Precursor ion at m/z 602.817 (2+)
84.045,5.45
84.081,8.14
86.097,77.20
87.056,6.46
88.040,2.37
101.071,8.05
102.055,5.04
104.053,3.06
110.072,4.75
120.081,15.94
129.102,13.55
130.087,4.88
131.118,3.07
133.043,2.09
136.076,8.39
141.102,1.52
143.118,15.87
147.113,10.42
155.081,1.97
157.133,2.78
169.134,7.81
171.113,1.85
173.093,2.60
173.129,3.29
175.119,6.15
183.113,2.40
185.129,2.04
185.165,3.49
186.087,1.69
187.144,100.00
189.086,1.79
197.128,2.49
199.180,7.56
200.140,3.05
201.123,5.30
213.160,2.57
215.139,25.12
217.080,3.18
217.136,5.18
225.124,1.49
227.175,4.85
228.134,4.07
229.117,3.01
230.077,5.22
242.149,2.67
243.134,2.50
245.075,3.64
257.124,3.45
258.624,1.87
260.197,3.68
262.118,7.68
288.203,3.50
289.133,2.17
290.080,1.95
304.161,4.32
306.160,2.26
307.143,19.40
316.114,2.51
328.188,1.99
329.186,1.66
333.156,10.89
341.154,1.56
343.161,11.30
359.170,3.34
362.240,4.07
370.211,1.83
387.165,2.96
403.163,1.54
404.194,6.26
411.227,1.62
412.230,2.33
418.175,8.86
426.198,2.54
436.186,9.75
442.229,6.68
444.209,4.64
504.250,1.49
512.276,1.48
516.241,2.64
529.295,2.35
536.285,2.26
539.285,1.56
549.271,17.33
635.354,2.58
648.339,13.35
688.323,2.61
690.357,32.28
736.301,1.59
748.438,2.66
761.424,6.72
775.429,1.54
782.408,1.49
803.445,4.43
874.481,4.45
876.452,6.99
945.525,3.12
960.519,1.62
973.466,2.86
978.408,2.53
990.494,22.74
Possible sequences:
1. TLNDLVIEC[Carbamidomethyl]K [near certain]
Mods: carbamidomethylation on C9
Cleavages seen: 8 of 9
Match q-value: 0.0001
From protein: non-specific serine/threonine protein kinase (GL50803_00101534, A8B8Y7)
Labelled peaks:
ion	m/z
Imm-E-H2O	84.05
Imm-K-NH3	84.08
Imm-L/I	86.10
Imm-N	87.06
Imm-D	88.04
Imm-E	102.06
y1-H2O	129.10
y1-NH3	130.09
Imm-C(cam)	133.04
y1	147.11
int. LV-CO	185.17
a2	187.14
b2-H2O	197.13
int. LN-CO	200.14
int. DL-CO	201.12
int. LV	213.16
b2	215.14
int. IE-H2O	225.12
int. LN	228.13
int. DL	229.12
int. ND	230.08
int. IE	243.13
y2-H2O	289.13
int. EC[Carbamidomethyl]	290.08
y2	307.14
int. DLV	328.19
b3	329.19
int. LND	343.16
int. IEC[Carbamidomethyl]	403.16
y3-H2O	418.18
b4-H2O	426.20
y3	436.19
int. NDLV	442.23
b4	444.21
b5-H2O	539.29
y4	549.27
y5	648.34
y6	761.42
y7	876.45
y8-NH3	973.47
y8	990.49

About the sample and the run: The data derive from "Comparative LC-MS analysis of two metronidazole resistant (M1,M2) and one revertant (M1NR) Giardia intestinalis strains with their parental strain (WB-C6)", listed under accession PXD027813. Species of origin: Giardia lamblia ATCC 50803. Proteomic comparison of two UV-mutagenesis-derived, in vitro selected metronidazole-resistant Giardia intestinalis lines (M1, M2) and a spontaneous sensitive revertant (M1NR) with their parental line WB-C6, to find changes underlying metronidazole resistance. Four replicates per line were grown without metronidazole; M1 was also grown with 20 µM metronidazole. The sample: material: trophozoite cells; medium: TYI-S-33; strain: WB-C6; genotype: parental, metronidazole sensitive. Enzyme used for proteolysis: trypsin. The instrument in this experiment was Q Exactive Plus; ions were fragmented by HCD.